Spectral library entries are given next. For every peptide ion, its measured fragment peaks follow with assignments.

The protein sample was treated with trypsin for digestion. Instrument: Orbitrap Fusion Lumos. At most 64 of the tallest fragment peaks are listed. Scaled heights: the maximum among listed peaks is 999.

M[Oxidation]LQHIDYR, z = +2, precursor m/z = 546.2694
101.071 53 imm. Q
110.071 46 imm. H
136.076 14 imm. Y
142.110 12
158.092 14 y1-NH3
169.133 101
170.104 11
175.119 60 y1
197.128 30 b2-CH4SO
206.092 11
221.103 16
233.131 204 a2
248.114 11
249.097 40
251.149 14 HI internal
252.133 14
261.126 56 b2
280.129 12
308.160 17
321.154 44 y2-NH3
325.186 58 b3-CH4SO
338.181 999 y2
348.164 12
362.182 11
366.176 75 HID internal
379.208 14 LQH internal
389.185 92 b3
407.202 68 y6-H2O^2+
421.200 11
434.254 15
453.208 117 y3
462.245 26 b4-CH4SO
476.223 27
477.209 37
494.230 16
498.252 28
526.242 58 b4
537.265 10 p-H2O^2+
537.758 14 p-NH3^2+
566.292 152 y4
575.328 17 b5-CH4SO
611.332 25 a5
617.301 17
639.331 24 b5
645.300 12
673.329 37
686.321 16 y5-NH3
690.355 118 b6-CH4SO
703.350 513 y5
737.330 14 b6-NH3
754.353 173 b6
796.367 11
813.402 28 y6-H2O
814.384 225 y6-NH3
831.409 286 y6
909.452 18
944.494 104 y7
954.477 69
982.472 28
1000.505 44
1010.503 87
1027.529 202
1091.530 244 p
Confidence in the match: 99%